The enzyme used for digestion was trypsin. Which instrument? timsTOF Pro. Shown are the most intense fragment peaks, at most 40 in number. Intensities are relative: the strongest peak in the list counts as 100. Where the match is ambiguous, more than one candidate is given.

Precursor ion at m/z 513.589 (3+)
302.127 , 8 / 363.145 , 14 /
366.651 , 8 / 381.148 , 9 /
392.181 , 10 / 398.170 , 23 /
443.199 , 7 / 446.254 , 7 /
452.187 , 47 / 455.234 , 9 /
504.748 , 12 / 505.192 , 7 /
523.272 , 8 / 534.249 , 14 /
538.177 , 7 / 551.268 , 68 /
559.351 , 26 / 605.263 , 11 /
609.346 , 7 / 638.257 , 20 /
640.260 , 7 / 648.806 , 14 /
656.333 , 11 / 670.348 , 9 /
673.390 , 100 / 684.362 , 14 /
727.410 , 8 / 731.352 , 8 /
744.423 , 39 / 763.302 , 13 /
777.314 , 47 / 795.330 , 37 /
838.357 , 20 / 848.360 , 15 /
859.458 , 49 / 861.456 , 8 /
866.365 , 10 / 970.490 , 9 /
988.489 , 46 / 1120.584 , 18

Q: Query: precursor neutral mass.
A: With 1.00728 as the proton mass, (m/z − 1.00728) × 3 = 1537.745 Da.

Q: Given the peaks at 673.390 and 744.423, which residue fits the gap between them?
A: With a residue mass of 71.037, alanine (A) matches the gap of 71.033.

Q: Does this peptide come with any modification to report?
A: No modification to report.

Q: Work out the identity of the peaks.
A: y4 at 446.254, y5 at 559.351, y6 at 673.390, y7 at 744.423, y8 at 859.458, y9 at 988.489, b3 at 381.148, b4 at 452.187, b5 at 551.268, b7 at 795.330, b7(2+) at 398.170, b8 at 866.365, y7-NH3 at 727.410, y9-H2O at 970.490, b3-H2O at 363.145, b7-H2O at 777.314, b8-H2O at 848.360

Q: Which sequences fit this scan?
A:
1. EHNAVEDANLDLAK [0.99]

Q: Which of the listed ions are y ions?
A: y4, y5, y6, y7, y8 and y9.

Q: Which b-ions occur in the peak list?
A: b3, b4, b5, b7 and b8.